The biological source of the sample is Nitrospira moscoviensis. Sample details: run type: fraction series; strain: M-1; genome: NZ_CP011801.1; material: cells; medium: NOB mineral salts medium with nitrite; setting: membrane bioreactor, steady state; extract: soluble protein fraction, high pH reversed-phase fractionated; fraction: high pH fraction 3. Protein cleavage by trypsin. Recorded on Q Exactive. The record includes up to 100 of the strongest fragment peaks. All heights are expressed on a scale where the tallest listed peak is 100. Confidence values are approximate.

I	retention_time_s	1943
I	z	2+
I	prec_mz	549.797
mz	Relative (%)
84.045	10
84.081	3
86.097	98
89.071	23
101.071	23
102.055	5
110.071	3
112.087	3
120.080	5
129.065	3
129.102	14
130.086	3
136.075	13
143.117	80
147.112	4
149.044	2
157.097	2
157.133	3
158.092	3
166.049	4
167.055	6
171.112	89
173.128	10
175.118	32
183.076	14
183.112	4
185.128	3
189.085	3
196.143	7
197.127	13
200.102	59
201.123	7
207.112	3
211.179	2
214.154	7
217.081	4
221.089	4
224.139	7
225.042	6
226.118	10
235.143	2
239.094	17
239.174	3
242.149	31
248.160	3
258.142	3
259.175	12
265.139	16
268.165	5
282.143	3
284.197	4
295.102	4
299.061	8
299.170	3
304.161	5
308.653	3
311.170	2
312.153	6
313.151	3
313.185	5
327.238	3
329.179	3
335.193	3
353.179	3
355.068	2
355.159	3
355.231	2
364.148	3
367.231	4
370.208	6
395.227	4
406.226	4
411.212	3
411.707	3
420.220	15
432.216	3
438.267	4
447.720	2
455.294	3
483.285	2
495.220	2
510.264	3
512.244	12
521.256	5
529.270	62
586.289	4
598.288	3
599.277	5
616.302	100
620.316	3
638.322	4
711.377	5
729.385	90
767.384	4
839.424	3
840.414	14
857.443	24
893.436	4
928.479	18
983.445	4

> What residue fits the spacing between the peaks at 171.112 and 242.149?
With a residue mass of 71.037, alanine (A) matches the gap of 71.037.

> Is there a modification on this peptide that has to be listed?
No reportable modification.

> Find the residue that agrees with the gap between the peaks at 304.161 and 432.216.
They sit 128.055 apart, and that matches glutamine (Q) (residue mass 128.059).

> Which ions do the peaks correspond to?
175.118 y1, 304.161 y2, 432.216 y3, 529.270 y4, 616.302 y5, 308.653 y5^2+, 729.385 y6, 857.443 y7, 928.479 y8, 171.112 b2, 242.149 b3, 370.208 b4, 158.092 y1-NH3, 512.244 y4-NH3, 598.288 y5-H2O, 599.277 y5-NH3, 711.377 y6-H2O, 840.414 y7-NH3, 420.220 y7-H2O^2+, 224.139 b3-H2O, 353.179 b4-NH3, 143.117 a2, 214.154 a3, 157.133 internal LA-CO, 173.128 internal LS-CO, 183.112 internal LS-H2O, 185.128 internal LA, 200.102 internal AQ, 201.123 internal LS, 226.118 internal PQ, 311.170 internal QLS-H2O, 313.151 internal SPQ, 313.185 internal LAQ, 329.179 internal QLS, 355.159 internal PQE, 84.045 imm E-H2O, 86.097 imm L/I, 101.071 imm Q, 102.055 imm E, 112.087 imm R-NH3

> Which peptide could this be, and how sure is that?
GLAQLSPQER [99%]

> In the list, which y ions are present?
y1, y2, y3, y4, y5, y6, y7 and y8.

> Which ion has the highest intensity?
At m/z 616.302: y5, corresponding to the last 5 residues (SPQER), charge 1+.